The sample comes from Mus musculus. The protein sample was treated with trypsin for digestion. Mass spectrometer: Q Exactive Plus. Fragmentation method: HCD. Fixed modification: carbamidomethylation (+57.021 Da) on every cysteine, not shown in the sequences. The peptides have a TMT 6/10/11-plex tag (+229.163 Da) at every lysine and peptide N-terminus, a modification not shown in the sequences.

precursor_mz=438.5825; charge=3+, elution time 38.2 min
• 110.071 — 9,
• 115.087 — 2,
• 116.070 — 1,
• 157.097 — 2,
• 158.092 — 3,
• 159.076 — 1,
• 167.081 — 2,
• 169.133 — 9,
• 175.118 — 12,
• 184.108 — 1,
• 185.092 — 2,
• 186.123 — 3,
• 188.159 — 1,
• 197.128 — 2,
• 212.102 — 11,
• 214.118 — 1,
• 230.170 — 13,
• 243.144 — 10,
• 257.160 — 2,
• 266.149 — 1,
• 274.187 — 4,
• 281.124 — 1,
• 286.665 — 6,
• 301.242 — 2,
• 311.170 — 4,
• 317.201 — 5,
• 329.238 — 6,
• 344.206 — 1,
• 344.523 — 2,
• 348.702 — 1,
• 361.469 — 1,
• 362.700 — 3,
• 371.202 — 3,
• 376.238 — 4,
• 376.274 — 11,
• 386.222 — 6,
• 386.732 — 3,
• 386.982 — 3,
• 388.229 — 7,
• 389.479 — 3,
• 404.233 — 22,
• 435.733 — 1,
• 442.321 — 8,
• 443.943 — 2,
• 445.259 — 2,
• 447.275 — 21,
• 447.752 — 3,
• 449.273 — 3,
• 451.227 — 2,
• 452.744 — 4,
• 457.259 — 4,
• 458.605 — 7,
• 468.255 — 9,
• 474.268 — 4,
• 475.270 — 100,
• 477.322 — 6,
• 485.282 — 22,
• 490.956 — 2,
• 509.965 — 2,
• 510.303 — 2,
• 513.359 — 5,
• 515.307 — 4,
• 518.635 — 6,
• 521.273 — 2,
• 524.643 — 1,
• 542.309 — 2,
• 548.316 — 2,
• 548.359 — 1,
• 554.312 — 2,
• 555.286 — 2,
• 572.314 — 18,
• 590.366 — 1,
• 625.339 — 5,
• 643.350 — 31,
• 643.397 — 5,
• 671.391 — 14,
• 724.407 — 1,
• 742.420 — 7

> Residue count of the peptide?
The peptide is 11 residues long.

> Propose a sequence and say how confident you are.
SSAPVASPNVR (confident)

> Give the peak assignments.
157.097 -> SP-CO internal; 158.092 -> y1-NH3; 159.076 -> SA internal; 167.081 -> SP-H2O internal; 169.133 -> PV-CO internal; 175.118 -> y1; 184.108 -> PN-CO internal; 185.092 -> SP internal; 186.123 -> NV-CO internal; 197.128 -> PV internal; 212.102 -> PN internal; 214.118 -> NV internal; 230.170 -> intact tag; 243.144 -> y4^2; 257.160 -> y2-NH3; 274.187 -> y2; 311.170 -> PNV internal; 317.201 -> b1; 371.202 -> y3-NH3; 376.238 -> a2; 386.222 -> b2-H2O; 388.229 -> y3; 404.233 -> b2; 447.275 -> a3; 457.259 -> b3-H2O; 468.255 -> y4-NH3; 475.270 -> b3; 485.282 -> y4; 554.312 -> b4-H2O; 555.286 -> y5-NH3; 625.339 -> y6-H2O; 643.350 -> y6; 643.397 -> a5; 671.391 -> b5; 742.420 -> b6

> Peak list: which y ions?
y1, y2, y3, y4 and y6.

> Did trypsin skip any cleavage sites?
Zero missed sites.

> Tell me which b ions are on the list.
b1, b2, b3, b5 and b6.